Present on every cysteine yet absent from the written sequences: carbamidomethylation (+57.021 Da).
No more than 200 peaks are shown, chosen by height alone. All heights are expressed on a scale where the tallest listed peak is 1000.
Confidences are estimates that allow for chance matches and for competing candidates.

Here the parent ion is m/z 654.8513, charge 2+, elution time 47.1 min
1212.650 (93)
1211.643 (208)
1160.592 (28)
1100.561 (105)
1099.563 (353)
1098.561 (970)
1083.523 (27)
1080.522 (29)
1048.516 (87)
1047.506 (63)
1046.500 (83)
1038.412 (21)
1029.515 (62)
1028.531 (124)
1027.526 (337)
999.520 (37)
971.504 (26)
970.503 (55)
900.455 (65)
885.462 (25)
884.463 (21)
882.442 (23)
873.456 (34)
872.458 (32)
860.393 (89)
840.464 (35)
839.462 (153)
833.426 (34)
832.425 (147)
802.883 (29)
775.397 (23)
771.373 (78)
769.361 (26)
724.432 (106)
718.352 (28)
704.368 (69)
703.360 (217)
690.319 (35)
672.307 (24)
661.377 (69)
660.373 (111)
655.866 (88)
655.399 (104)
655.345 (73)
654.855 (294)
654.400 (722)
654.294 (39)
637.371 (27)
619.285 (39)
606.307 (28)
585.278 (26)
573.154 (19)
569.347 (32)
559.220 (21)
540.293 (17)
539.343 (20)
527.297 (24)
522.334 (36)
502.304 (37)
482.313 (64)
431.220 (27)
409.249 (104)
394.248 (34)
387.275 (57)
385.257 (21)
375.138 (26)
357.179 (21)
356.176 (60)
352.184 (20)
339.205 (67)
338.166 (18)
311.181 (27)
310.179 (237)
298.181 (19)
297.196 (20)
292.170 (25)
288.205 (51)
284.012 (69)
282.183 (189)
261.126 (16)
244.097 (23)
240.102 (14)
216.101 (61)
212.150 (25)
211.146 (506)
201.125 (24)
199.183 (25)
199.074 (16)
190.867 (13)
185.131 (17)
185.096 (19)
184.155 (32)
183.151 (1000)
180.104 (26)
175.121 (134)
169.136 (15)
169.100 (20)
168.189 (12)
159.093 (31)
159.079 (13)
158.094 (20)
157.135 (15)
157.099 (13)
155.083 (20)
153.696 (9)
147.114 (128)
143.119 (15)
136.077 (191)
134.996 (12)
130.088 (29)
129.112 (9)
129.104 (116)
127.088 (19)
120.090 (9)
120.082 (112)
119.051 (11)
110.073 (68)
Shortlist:
1. PLAGMDTTLVYK, probability 99%
Molecular formula: C59H97N13O18S; Monoisotopic mass: 1307.6795 Da; Taxon: Homo sapiens; Observed mass: 1307.688 Da
Matched peaks:
- 147.11: y1
- 310.18: y2
- 409.25: y3
- 522.33: y4
- 724.43: y6
- 839.46: y7
- 970.50: y8
- 1027.53: y9
- 1098.56: y10
- 1211.64: y11
- 211.15: b2
- 282.18: b3
- 339.21: b4
- 585.28: b6
- 900.46: b9
- 999.52: b10
- 129.10: y1-H2O
- 130.09: y1-NH3
- 292.17: y2-H2O
- 769.36: b8-H2O
- 882.44: b9-H2O
- 183.15: a2
- 872.46: a9
- 654.86: precursor(2+)
- 157.14: int. LA-CO
- 185.13: int. LA
- 375.14: int. AGMD
- 431.22: int. DTTL
- 136.08: Y immonium
- 184.16: a2 iso1
- 212.15: b2 iso1
- 311.18: y2 iso1
- 840.46: y7 iso1
- 873.46: a9 iso1
- 971.50: y8 iso1
- 1028.53: y9 iso1
- 1099.56: y10 iso1
- 1100.56: y10 iso2
- 1212.65: y11 iso1

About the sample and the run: In terms of species, the sample is from Homo sapiens. Ion dissociation was performed by HCD.